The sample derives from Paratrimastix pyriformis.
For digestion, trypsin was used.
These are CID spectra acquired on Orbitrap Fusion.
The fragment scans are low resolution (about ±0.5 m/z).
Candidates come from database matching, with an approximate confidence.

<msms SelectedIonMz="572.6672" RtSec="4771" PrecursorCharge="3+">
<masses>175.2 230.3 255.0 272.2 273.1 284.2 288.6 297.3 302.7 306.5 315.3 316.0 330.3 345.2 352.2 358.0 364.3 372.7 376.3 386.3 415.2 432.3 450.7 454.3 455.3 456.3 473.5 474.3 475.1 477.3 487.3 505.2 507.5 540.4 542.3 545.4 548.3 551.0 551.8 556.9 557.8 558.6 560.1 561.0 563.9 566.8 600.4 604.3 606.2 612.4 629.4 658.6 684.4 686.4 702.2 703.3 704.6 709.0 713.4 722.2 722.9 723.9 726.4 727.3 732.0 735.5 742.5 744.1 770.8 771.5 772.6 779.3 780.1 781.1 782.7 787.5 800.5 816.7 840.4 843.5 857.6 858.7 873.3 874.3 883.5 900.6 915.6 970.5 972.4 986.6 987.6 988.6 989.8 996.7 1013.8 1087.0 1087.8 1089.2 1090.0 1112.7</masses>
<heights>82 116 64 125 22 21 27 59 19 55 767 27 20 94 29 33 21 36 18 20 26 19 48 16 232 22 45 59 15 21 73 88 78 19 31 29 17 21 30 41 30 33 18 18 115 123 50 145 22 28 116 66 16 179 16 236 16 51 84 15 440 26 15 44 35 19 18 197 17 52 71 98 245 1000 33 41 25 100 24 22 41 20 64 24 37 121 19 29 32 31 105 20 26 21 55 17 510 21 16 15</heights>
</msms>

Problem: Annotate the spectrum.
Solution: y1 = 175.2 | y2 = 272.2 | y3 = 629.4 | y3++ = 315.3 | y5 = 843.5 | y6 = 900.6 | y7++ = 507.5 | y8 = 1112.7 | y8++ = 556.9 | y10++ = 686.4 | b1 = 345.2 | b2 = 505.2 | b3 = 604.3 | b4 = 703.3 | b9++ = 722.9 | b10++ = 771.5 | y3-NH3 = 612.4 | a2 = 477.3 | precursor-H2O+++ = 566.8

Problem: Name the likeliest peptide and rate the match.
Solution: [+229.1629]-DC[+57.0215]VVLGVDK[+229.1629]PR - 99%

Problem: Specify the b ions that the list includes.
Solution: b1, b2, b3, b4, b9 and b10.

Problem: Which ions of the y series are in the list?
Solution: y1, y2, y3, y5, y6, y7, y8 and y10.

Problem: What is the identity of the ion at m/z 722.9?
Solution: m/z 722.9 is identified as b9++, representing the first 9 residues (DCVVLGVDK), charge 2+.

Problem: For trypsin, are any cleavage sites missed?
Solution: No missed cleavages.